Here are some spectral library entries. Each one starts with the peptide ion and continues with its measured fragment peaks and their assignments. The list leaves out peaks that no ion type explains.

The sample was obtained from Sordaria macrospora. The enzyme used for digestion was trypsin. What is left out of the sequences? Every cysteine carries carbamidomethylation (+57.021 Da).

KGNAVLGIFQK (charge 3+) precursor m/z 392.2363
86.097 <100> imm. L/I,
592.345 <36> y5,
371.203 <34> b4,
470.273 <33> b5,
422.240 <24> y3,
705.430 <21> y6,
120.081 <19> imm. F,
84.081 <15> imm. K-NH3,
276.134 <15> FQ internal,
453.247 <13> b5-NH3,
354.177 <12> b4-NH3,
442.277 <11> a5,
129.102 <10> y1-H2O,
258.144 <9> y2-NH3,
147.113 <9> y1,
143.118 <8> AV-CO internal,
275.171 <7> y2,
535.325 <6> y4,
257.161 <6> y2-H2O,
171.112 <5> AV internal,
640.373 <5> b7,
300.166 <5> b3,
343.209 <4> a4,
130.086 <4> y1-NH3,
243.108 <3> GNA internal,
353.193 <3> b4-H2O,
318.180 <3> GIF internal,
284.197 <2> AVL internal,
283.141 <2> b3-NH3,
452.263 <1> b5-H2O,
389.221 <1> IFQ internal,
101.071 <1> imm. Q,
285.158 <1> NAV internal,
583.351 <1> b6
Probability correct: 99%

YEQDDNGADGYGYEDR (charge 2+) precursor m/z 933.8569
859.358 <100> y7,
1102.445 <72> y10,
639.273 <69> y5,
974.384 <68> y8,
1446.539 <46> y13,
1216.487 <39> y11,
136.076 <37> imm. Y,
1331.510 <35> y12,
265.119 <32> a2,
1045.422 <24> y9,
293.113 <24> b2,
175.119 <22> y1,
419.190 <19> y3,
290.146 <19> y2,
802.337 <16> y6,
1574.589 <15> y14,
1557.568 <14> y14-NH3,
582.253 <13> y4,
421.170 <9> b3,
778.797 <8> y14-H2O++,
244.093 <8> QD internal,
651.224 <7> b5,
359.120 <7> QDD internal,
1199.452 <6> y11-NH3,
536.199 <6> b4,
1556.578 <4> y14-H2O,
805.263 <4> b7-NH3,
804.273 <3> b7-H2O,
748.239 <3> b6-NH3,
473.162 <3> QDDN internal,
747.255 <2> b6-H2O,
518.187 <2> b4-H2O,
633.218 <2> b5-H2O
Probability correct: 99%